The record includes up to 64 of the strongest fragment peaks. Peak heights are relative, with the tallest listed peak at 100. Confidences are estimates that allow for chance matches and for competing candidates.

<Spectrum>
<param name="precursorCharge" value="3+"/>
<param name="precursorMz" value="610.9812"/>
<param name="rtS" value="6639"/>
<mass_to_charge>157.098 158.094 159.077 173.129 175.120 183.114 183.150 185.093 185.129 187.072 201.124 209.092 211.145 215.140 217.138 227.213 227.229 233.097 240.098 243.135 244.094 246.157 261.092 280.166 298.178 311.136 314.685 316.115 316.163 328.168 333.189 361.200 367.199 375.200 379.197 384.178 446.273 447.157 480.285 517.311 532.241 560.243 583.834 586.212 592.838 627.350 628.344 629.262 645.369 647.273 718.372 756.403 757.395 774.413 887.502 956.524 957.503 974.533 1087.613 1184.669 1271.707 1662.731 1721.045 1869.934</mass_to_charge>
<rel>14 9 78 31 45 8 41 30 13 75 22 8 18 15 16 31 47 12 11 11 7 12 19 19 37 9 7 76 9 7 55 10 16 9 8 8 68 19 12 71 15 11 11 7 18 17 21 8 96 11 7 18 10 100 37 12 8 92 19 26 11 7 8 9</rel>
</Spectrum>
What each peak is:
175.120: y1
246.157: y2
333.189: y3
446.273: y4
517.311: y5
645.369: y6
774.413: y7
887.502: y8
974.533: y9
1087.613: y10
1184.669: y11
592.838: y11^2
1271.707: y12
187.072: b2
316.115: b3
447.157: b4
560.243: b5
647.273: b6
158.094: y1-NH3
316.163: y3-NH3
628.344: y6-NH3
756.403: y7-H2O
379.197: y7-NH3^2
956.524: y9-H2O
957.503: y9-NH3
583.834: y11-H2O^2
629.262: b6-H2O
159.077: a2
157.098: int(SP-CO)
173.129: int(IS-CO)
183.114: int(IS-H2O)
183.150: int(PL-CO)
185.093: int(SP)
185.129: int(AL)
201.124: int(IS)
211.145: int(PL)
215.140: int(LE-CO)
233.097: int(EM-CO)
243.135: int(LE)
261.092: int(EM)
280.166: int(ISP-H2O)
298.178: int(ISP)
Hits:
* GEEMISPLSLEQALSAR: high
Formula: C77H131N21O28S
Mass error: +1.3 ppm
Matched intensity: 83%
Backbone bonds with an ion: 15 of 16
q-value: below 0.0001

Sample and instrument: Sample source (organism): Danio rerio. Enzyme used for proteolysis: trypsin. Spectra were acquired by HCD fragmentation.